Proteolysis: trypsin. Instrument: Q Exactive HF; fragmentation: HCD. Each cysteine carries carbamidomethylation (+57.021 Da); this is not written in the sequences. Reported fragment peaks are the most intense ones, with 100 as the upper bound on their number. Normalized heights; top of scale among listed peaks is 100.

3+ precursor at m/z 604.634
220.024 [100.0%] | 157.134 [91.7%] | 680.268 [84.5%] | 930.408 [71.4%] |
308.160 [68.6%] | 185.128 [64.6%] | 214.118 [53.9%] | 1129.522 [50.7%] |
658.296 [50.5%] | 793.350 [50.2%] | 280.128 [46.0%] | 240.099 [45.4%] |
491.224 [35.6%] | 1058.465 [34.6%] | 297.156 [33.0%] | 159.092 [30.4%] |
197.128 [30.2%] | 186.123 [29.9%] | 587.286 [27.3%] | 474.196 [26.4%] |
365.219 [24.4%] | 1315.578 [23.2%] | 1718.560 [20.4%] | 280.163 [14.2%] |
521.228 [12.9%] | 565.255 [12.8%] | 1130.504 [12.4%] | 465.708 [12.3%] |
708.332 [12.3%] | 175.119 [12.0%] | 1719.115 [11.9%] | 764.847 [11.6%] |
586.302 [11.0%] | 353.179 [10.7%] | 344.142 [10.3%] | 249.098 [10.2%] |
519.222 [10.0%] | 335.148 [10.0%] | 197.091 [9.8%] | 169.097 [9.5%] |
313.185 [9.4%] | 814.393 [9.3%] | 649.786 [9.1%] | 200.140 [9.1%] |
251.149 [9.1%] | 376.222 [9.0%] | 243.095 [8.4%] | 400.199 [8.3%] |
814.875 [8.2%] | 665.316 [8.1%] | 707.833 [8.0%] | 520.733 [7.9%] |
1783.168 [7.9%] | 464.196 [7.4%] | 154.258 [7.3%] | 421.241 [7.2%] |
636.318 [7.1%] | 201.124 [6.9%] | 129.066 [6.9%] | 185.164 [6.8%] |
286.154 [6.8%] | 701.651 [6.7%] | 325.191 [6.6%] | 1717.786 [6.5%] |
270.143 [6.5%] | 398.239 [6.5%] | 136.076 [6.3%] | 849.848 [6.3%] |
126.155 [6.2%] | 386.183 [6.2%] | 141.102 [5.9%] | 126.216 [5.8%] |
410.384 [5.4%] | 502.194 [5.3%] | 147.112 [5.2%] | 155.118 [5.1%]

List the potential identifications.
ALVNVWAQHLSEECR (confidence 0.99)

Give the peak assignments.
- y1 +R, 175.119
- y2 +C, 335.148
- y3 +E, 464.196
- y5 +SE, 680.268
- y6 +L, 793.350
- y7 +H, 930.408
- y7(2+), 465.708
- y8 +Q, 1058.465
- y9(2+) +A, 565.255
- y10 +W, 1315.578
- y10(2+), 658.296
- y11(2+) +V, 707.833
- y12(2+) +N, 764.847
- y13(2+) +V, 814.393
- b2 +AL, 185.128
- b4 +VN, 398.239
- y8-18(2+), 520.733
- y8-17(2+), 521.228
- y10-17(2+), 649.786
- a2, 157.134
- internal VN-28, 186.123
- internal LS, 201.124
- internal VN, 214.118
- internal HL, 251.149
- internal VW, 286.154
- internal VNV, 313.185
- internal WAQ, 386.183
- internal NVW, 400.199
- imm(W), 159.092
- y11(2+) iso1, 708.332